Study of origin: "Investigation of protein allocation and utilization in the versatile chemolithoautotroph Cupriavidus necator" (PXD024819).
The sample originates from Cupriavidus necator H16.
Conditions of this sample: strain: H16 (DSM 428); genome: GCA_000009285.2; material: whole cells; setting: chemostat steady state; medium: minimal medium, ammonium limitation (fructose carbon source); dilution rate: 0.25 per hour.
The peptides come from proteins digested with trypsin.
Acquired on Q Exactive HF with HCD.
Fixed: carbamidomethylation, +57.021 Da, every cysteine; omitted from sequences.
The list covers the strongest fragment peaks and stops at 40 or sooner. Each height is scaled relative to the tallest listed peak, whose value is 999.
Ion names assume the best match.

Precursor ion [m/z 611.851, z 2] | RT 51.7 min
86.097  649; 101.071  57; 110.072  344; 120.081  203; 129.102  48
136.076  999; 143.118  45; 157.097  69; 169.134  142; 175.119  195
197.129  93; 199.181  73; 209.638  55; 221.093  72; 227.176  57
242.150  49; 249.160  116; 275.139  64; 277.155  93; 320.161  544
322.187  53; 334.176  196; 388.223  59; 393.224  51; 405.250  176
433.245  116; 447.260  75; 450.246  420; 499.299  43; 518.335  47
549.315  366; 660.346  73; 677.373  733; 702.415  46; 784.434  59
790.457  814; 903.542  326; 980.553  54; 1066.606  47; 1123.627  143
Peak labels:
y1	175.119
y2	322.187
y3	393.224
y4	450.246
y5	549.315
y6	677.373
y7	790.457
y8	903.542
y9	1066.606
y10	1123.627
b2	157.097
b3	320.161
b4	433.245
y6-NH3	660.346
a2	129.102
a4	405.250
LL-CO internal	199.181
GY internal	221.093
LL internal	227.176
LQ internal	242.150
YL-CO internal	249.160
YL internal	277.155
GYL internal	334.176
GYLL internal	447.260
imm(L/I)	86.097
imm(Q)	101.071
imm(F)	120.081
imm(Y)	136.076
Peptide: VGYLLQVGAFR 99%
PTMs: none; Chemical formula: C58H91N15O14; Matched intensity: 87%; Cleavages seen: 10 of 10; Species: Cupriavidus necator; Precursor neutral mass: 1221.687 Da; Order not shown by the fragments: none